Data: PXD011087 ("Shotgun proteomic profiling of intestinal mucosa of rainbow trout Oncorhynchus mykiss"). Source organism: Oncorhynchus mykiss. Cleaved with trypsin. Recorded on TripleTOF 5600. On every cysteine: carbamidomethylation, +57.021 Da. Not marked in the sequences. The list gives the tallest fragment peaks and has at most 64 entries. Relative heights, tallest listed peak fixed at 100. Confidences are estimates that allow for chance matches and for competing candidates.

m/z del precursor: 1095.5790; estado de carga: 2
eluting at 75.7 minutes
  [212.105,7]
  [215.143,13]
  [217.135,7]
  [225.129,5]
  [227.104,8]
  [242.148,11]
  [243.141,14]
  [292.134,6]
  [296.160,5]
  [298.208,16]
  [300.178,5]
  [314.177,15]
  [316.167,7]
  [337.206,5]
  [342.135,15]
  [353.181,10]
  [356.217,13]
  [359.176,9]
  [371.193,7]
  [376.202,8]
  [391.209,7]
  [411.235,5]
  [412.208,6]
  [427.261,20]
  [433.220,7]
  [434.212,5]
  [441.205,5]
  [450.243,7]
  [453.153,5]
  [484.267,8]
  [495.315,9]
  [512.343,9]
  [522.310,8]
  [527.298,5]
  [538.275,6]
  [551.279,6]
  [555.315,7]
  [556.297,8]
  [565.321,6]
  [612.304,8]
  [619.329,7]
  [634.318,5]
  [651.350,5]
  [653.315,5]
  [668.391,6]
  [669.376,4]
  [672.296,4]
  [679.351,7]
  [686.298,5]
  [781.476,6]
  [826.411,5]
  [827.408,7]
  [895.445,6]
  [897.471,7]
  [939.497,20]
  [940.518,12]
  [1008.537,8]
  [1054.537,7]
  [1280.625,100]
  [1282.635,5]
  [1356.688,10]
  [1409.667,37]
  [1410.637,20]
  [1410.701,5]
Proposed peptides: {"ALLELQLEPEDLFQTFQR": "almost certain"}
Theoretical neutral mass: 2189.1368 Da; Precursor error: +3.0 ppm; Cleavages seen: 10 of 17; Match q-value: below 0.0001; Measured neutral mass: 2189.143 Da; Order not shown by the fragments: A1-L3, L5-Q6, P9-E10, Q14-T15, F16-R18
Fragment assignments: 1280.625 -> y10, 1409.667 -> y11, 427.261 -> b4, 939.497 -> y7, 298.208 -> b3, 356.217 -> internal-LLE, 353.181 -> internal-ELQ-H2O, 1054.537 -> y8, 450.243 -> y3, 371.193 -> internal-ELQ, 433.220 -> y3-NH3, 679.351 -> y5, 781.476 -> b7, 668.391 -> b6, 826.411 -> y6